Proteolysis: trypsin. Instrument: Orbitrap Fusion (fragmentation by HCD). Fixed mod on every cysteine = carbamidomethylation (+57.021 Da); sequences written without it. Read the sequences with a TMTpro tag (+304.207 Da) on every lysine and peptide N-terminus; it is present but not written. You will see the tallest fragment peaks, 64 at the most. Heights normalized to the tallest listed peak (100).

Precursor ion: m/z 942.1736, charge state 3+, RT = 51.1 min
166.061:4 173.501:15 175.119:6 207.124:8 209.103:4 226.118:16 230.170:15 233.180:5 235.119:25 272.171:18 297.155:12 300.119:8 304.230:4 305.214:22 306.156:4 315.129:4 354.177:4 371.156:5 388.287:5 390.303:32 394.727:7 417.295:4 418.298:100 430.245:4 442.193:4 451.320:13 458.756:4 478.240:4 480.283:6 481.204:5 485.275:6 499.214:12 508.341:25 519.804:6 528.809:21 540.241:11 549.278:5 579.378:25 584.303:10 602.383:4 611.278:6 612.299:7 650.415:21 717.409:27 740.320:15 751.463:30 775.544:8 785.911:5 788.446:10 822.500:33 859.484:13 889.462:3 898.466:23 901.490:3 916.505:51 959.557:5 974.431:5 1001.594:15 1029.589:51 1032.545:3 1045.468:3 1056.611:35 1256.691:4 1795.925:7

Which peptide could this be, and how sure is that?
1. LPSDAAGIPQAGGEAEPHATAAGK - 99%

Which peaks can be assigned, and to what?
418.298 b1, 916.505 b7, 1029.589 b8, 1056.611 y8, 822.500 y6, 390.303 a1, 751.463 y5, 717.409 b4, 235.119 internal PH, 579.378 y3, 508.341 y2, 898.466 y16++, 305.214 cleaved tag, 650.415 y4, 528.809 y8++, 226.118 internal PQ, 1001.594 a8, 859.484 b6, 451.320 y1, 297.155 internal PQA, 499.214 internal PSDAAG, 540.241 internal PQAGGE, 788.446 b5, 207.124 internal PH-CO, 300.119 internal PSD, 1795.925 y16, 480.283 y7++, 519.804 y8-H2O++, 959.557 y7, 549.278 internal PHATAA, 785.911 y14++, 371.156 internal PSDA, 602.383 b3, 306.156 internal PHA, 442.193 internal PSDAA, 1256.691 y10, 354.177 internal PQAG, 478.240 internal PHATA, 315.129 internal DAAG, 209.103 internal HA, 889.462 y16-H2O++

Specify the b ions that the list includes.
b1, b3, b4, b5, b6, b7 and b8.

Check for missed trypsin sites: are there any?
No missed sites.